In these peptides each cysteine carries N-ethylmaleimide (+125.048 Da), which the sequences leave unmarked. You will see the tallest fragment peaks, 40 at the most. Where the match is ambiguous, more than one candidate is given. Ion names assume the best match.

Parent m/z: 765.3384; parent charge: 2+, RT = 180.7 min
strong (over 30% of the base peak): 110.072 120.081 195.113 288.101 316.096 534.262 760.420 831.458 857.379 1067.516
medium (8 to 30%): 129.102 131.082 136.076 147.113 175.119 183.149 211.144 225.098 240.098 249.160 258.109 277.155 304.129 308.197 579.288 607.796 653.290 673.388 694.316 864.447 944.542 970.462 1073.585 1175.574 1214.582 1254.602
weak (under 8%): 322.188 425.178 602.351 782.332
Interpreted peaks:
1067.516	y8
316.096	b2
120.081	immonium F
534.262	y8^2
288.101	a2
857.379	y6
136.076	immonium Y
249.160	internal LY-28
607.796	y9^2
1214.582	y9
694.316	y5
579.288	y4
183.149	internal PL-28
970.462	y7
211.144	internal PL
175.119	y1
277.155	internal LY
240.098	internal QE-18
258.109	internal QE
322.188	y2
Proposed peptide: SCFPLYDQEFR (99%)
Modifications: only the fixed ones; Elemental formula: C70H96N16O21S; Monoisotopic mass: 1528.6657 Da; Precursor mass error: -2.2 ppm; Backbone bonds with an ion: 8 of 10; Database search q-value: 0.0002; Organism: Drosophila melanogaster; Precursor neutral mass: 1528.662 Da; Order not shown by the fragments: S1-C2, Q8-E9

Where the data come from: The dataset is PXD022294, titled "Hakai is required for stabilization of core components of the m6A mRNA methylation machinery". Sampled organism(s): Drosophila melanogaster. Experimental condition: strain: S2R+; material: cells; genotype: control knockdown (lacZ dsRNA). Digestion: trypsin. The spectra come from Q Exactive Plus, and fragmentation was by HCD.